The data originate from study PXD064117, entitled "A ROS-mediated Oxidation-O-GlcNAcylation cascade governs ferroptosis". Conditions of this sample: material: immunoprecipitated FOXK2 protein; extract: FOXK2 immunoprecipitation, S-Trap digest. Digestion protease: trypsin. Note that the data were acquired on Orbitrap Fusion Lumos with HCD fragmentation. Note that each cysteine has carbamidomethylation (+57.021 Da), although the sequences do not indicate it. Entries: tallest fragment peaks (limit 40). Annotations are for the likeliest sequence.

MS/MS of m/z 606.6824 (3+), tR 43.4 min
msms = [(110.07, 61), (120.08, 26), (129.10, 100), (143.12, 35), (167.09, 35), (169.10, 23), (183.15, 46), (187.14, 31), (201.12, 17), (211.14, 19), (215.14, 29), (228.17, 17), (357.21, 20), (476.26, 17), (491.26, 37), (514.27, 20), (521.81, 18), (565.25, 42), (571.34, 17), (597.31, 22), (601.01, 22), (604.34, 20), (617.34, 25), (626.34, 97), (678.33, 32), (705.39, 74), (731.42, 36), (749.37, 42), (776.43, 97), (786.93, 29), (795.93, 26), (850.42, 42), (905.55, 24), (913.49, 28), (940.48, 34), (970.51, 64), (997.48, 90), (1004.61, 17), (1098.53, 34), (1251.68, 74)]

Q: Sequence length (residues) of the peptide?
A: Length: 18 residues.

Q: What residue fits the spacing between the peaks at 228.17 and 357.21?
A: The spacing comes out at 129.04. That corresponds to glutamate (E), residue mass 129.04.

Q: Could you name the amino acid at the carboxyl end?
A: Arginine, written R.

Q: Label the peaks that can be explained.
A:
491.26	y5+
604.34	y6+
705.39	y7+
776.43	y8+
913.49	y9+
970.51	y10+
1251.68	y13+
626.34	y13++
731.42	y15++
795.93	y16++
228.17	b2+
357.21	b3+
905.55	b9+
521.81	b10++
617.34	y13-H2O++
786.93	y16-H2O++
211.14	b2-NH3+
601.01	parent-NH3+++
169.10	int PA
187.14	int TL-CO
215.14	int TL
476.26	int PAIGH
110.07	immonium H

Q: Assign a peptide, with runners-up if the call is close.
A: KVEPIPAIGHATLGTASR
ID confidence: 99%

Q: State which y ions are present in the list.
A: y5, y6, y7, y8, y9, y10, y13, y15 and y16.

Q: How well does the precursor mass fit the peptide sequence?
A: Error +5.2 ppm vs. calculated m/z 606.6793.